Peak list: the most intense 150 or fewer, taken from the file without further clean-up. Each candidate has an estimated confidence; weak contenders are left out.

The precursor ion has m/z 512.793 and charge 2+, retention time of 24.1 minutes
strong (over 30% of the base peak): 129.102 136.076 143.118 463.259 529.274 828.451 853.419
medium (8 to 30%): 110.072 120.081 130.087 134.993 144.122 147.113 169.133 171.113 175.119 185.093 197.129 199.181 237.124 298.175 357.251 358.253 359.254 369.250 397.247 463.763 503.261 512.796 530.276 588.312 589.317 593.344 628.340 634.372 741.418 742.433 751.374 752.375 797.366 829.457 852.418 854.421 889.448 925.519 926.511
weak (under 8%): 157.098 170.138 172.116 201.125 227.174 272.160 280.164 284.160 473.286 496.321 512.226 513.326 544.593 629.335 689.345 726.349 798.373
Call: VPSLVPQER
Confidence: very strong, 99%
Mods: none | Molecular formula: C45H77N13O14 | Intensity explained: 40% | Bonds covered: 6 of 8 | Measured neutral mass: 1023.571 Da
Matched peaks: 169.133 is a2; 175.119 is y1; 197.129 is b2; 280.164 is internal PSL-H2O; 284.160 is b3; 298.175 is internal PSL; 369.250 is a4; 397.247 is b4; 463.259 is y8²⁺; 463.763 is y8²⁺ isotope; 496.321 is b5; 512.796 is precursor²⁺; 529.274 is y4; 530.276 is y4 isotope; 628.340 is y5; 741.418 is y6; 828.451 is y7; 829.457 is y7 isotope; 925.519 is y8

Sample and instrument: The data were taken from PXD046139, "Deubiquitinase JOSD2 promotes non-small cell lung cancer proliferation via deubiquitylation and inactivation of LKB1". The sample comes from Homo sapiens. Conditions of this sample: material: cell lysate affinity pull-down. Proteolysis was carried out with trypsin. The measurements used Q Exactive Plus as the mass spectrometer and HCD for fragmentation.